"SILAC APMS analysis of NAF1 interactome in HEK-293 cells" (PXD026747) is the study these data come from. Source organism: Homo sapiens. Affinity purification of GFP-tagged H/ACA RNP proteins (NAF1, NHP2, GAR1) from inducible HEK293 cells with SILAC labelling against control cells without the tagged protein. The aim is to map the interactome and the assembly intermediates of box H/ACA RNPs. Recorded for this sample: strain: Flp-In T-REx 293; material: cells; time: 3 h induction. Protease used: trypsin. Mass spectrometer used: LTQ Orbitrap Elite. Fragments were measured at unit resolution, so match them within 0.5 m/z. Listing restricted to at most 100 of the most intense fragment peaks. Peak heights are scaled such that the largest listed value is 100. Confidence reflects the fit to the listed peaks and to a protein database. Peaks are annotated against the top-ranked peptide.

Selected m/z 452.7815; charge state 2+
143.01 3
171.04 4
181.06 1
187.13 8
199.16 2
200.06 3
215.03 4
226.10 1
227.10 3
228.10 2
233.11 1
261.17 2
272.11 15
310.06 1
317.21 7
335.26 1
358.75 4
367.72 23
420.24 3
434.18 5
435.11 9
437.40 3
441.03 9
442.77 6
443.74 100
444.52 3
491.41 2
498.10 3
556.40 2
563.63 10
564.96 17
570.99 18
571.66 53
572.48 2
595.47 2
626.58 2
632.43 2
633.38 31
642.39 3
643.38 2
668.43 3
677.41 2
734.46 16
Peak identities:
633.38 → y5
317.21 → y5(2+)
734.46 → y6
367.72 → y6(2+)
171.04 → b2
272.11 → b3
595.47 → b6
143.01 → a2
443.74 → precursor-H2O(2+)
Proposed peptides:
* GITPLLER[+6.0201] (0.95)
Mods: a heavy SILAC label on R8
Elemental formula: C34[13C]6H71N11O12
Calculated monoisotopic mass: 903.5485 Da
Intensity explained: 51%
Cleavages seen: 3 of 7
Measured neutral mass: 903.548 Da
Stretches of unproven order: G1-I2, P4-L6, E7-R8